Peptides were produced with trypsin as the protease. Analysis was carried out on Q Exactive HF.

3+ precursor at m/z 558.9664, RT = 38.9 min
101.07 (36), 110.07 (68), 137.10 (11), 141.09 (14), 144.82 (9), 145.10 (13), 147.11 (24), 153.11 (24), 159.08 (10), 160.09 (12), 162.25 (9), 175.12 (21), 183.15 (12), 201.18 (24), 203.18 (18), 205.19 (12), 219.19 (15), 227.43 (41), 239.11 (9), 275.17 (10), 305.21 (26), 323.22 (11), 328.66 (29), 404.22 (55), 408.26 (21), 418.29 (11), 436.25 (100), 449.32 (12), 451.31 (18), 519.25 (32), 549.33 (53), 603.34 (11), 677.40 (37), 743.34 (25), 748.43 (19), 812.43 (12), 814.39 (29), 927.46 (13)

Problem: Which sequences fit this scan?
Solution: [+304.2054]-MIQALASHDAGTR, probability 0.99

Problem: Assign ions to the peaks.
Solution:
imm(Q) 101.07
imm(H) 110.07
AS internal 159.08
y1 175.12
cleaved tag 305.21
y6++ 328.66
y4 404.22
a1 408.26
b1 436.25
y5 519.25
b2 549.33
b3 677.40
y7 743.34
b4 748.43
y8 814.39
y9 927.46

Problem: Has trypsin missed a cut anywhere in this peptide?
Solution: Missed sites: 0.